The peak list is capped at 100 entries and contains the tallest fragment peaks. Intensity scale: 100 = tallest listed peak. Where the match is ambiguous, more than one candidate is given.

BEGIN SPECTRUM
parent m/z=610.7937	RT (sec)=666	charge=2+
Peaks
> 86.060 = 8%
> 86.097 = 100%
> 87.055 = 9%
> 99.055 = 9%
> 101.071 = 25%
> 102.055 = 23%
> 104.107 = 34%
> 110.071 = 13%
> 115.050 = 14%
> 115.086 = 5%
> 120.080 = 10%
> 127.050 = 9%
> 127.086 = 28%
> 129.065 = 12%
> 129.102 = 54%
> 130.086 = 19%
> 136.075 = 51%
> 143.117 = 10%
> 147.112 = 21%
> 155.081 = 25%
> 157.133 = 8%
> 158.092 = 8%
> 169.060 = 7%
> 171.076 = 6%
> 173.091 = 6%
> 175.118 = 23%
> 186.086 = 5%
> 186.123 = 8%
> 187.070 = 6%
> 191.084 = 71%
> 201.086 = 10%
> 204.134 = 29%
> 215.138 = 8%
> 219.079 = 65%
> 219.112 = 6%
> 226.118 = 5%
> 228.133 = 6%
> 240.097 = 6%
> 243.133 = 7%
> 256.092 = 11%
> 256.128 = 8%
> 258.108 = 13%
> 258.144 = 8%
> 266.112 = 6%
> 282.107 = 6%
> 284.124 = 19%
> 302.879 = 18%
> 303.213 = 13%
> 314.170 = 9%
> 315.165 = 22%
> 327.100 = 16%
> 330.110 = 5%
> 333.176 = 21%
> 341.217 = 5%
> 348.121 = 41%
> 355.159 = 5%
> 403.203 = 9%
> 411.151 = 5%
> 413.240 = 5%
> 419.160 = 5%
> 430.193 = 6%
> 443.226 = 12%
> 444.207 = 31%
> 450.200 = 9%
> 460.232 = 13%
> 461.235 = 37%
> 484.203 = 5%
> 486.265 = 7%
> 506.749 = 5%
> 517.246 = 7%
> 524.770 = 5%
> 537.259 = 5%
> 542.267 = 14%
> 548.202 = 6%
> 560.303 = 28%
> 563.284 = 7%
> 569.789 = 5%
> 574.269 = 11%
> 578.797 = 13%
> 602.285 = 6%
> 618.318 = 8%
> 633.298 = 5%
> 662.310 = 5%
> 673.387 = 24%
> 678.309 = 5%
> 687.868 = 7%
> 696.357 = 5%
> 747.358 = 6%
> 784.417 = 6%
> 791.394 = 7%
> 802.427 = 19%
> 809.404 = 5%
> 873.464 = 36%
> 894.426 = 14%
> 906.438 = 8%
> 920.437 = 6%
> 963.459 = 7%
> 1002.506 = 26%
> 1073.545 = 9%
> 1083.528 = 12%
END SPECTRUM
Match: GDKELDLC[Propionamide]EK
Posterior probability: 0.40
Measured neutral mass: 1219.573 Da
Ion assignments: 86.097 [immonium L/I], 102.055 [immonium E], 129.102 [y(1)-H2O], 130.086 [y(1)-NH3], 147.112 [y(1)], 258.144 [y(2)-H2O], 284.124 [b(3)-NH3], 430.193 [b(4)], 450.200 [y(3)], 524.770 [y(8)^2], 563.284 [y(4)], 602.285 [parent-NH3^2], 678.309 [y(5)], 791.394 [y(6)], 920.437 [y(7)]

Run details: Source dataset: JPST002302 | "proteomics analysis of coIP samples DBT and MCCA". organism=Mus musculus. The sample: genotype: wild type; treatment: anti-MCCA antibody pull-down. The peptides result from digestion with trypsin. The spectra come from Q Exactive, and fragmentation was by HCD.